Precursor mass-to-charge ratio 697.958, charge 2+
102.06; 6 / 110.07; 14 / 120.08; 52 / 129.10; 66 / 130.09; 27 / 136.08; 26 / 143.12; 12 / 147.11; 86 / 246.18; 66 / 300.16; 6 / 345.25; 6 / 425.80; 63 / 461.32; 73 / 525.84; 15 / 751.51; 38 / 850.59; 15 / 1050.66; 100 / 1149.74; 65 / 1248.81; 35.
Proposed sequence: RVVLGLIVAEVVK
Posterior probability: 99%
Modifications: none
Theoretical neutral mass: 1393.9021 Da
Bonds covered: 6 of 12
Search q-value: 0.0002
Species: Pseudomonas putida
Precursor neutral mass: 1393.901 Da
Explained peaks: {"1050.66": "b10", "147.11": "y1", "461.32": "b9++", "246.18": "y2", "129.10": "y1-H2O", "1149.74": "b11", "425.80": "b8++", "751.51": "b7", "1248.81": "b12", "130.09": "y1-NH3", "850.59": "b8", "525.84": "b10++", "300.16": "VAE internal", "102.06": "E immonium", "345.25": "y3"}

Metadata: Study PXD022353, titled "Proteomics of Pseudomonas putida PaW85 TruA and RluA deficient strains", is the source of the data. The biological source of the sample is Pseudomonas putida KT2440. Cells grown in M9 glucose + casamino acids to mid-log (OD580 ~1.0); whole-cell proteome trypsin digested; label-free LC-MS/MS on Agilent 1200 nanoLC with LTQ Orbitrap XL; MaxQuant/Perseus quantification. The sample: strain: PaW85 (KT2440 isogenic); material: whole cells; genotype: rluA deletion; medium: M9 glucose + casamino acids; time: mid-log phase. Enzymatic digestion was performed using trypsin. Instrument | LTQ Orbitrap XL.